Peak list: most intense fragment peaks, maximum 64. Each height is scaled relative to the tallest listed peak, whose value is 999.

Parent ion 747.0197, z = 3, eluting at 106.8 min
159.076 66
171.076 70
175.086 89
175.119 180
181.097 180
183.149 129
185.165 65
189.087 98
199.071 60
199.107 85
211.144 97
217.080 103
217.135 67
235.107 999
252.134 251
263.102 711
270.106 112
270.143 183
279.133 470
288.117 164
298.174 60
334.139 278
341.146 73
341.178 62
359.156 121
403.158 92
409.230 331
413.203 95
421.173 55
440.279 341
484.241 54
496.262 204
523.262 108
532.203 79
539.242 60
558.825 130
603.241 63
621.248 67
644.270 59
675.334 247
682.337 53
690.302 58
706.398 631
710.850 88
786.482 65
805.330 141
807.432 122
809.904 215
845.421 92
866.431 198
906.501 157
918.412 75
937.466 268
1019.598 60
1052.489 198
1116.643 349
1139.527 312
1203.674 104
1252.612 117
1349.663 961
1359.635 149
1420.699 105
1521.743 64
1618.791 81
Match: DFASEAPTAPLSDAC[+57.0215]PLSPHR [99%]
Formula: C96H147N27O33S; Calculated mass: 2238.0375 Da; Error: -0.1 ppm; Share of listed intensity explained: 75%; Bond coverage: 17 of 20; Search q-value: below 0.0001; Order not shown by the fragments: D1-F2, P16-L17, P19-H20
Interpreted peaks: 159.076 -> internal AS, 175.119 -> y1, 181.097 -> internal PT-H2O, 183.149 -> internal PL-CO, 189.087 -> internal SE-CO, 199.071 -> internal SE-H2O, 199.107 -> internal PT, 211.144 -> internal PL, 217.080 -> internal SE, 235.107 -> a2, 252.134 -> internal APT-H2O, 263.102 -> b2, 270.106 -> internal ASE-H2O, 270.143 -> internal APT, 288.117 -> internal ASE, 298.174 -> internal PLS, 334.139 -> b3, 359.156 -> internal ASEA, 403.158 -> b4-H2O, 409.230 -> y3, 413.203 -> internal PLSD, 421.173 -> b4, 484.241 -> internal PLSDA, 496.262 -> y4, 532.203 -> b5-H2O, 603.241 -> b6-H2O, 621.248 -> b6, 644.270 -> internal PLSDAC[+57.0215], 675.334 -> y12++, 706.398 -> y6, 710.850 -> y13++, 809.904 -> y15++, 845.421 -> y16++, 866.431 -> y7, 937.466 -> y8, 1052.489 -> y9, 1139.527 -> y10, 1252.612 -> y11, 1349.663 -> y12, 1420.699 -> y13, 1521.743 -> y14, 1618.791 -> y15

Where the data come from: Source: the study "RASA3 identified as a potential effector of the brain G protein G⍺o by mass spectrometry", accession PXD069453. The sample material stems from Mus musculus. The sample: material: whole brain lysate immunoprecipitate; treatment: anti-Gαo IP, GTPγS; dose: 100 µM nucleotide; extract: gel plug in-gel tryptic digest. The protease used was trypsin. Spectrometer: Q Exactive Plus.